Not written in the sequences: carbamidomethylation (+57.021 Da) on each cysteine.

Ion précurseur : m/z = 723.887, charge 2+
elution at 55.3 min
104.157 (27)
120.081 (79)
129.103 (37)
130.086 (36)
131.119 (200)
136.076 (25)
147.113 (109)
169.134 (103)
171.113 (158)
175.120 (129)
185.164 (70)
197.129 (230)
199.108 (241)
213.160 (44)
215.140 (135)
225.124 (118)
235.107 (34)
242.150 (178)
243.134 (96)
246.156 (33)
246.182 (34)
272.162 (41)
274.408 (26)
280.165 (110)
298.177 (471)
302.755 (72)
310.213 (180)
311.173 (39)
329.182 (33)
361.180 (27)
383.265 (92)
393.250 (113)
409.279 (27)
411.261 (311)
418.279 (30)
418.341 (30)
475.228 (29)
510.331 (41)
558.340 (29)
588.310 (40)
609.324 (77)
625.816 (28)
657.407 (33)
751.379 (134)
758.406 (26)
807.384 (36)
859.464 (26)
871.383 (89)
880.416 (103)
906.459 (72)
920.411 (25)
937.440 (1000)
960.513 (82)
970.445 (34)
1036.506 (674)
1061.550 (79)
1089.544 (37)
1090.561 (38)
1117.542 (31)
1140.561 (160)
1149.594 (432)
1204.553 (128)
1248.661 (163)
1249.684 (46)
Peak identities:
175.120	y1 +R
361.180	y3 +GE
475.228	y4 +N
588.310	y5 +L
751.379	y6 +Y
880.416	y7 +E
937.440	y8 +G
1036.506	y9 +V
1149.594	y10 +L
1248.661	y11 +V
199.108	b2 +TP
298.177	b3 +V
411.261	b4 +L
510.331	b5 +V
859.464	b8 +GEY
920.411	y8-NH3
280.165	b3-H2O
393.250	b4-H2O
171.113	a2
383.265	a4
169.134	int. PV-CO
185.164	int. VL-CO
197.129	int. PV
213.160	int. VL
310.213	int. PVL
409.279	int. PVLV
136.076	imm. Y
Hits:
* TPVLVGEYLNGER [99%]
Formula: C64H103N17O21
Monoisotopic mass: 1445.7514 Da
Share of listed intensity explained: 67%
Bond coverage: 10 of 12
Measured neutral mass: 1445.759 Da
Residues the ladder does not order: T1-P2, G11-E12
Another precursor seems to contribute: IQSFVM[Oxidation]DTDFVK, charge 2, m/z 723.36; its peaks: y1 147.113, b2 242.150, y2 246.182, b3 329.182, y5 609.324, y7 871.383, y10 1204.553

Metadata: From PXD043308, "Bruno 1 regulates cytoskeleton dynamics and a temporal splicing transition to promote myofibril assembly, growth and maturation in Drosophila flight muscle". In terms of species, the sample is from Drosophila melanogaster. Conditions of this sample: material: flight muscle. Protein cleavage by trypsin. Instrument: Q Exactive HF (fragmentation by HCD).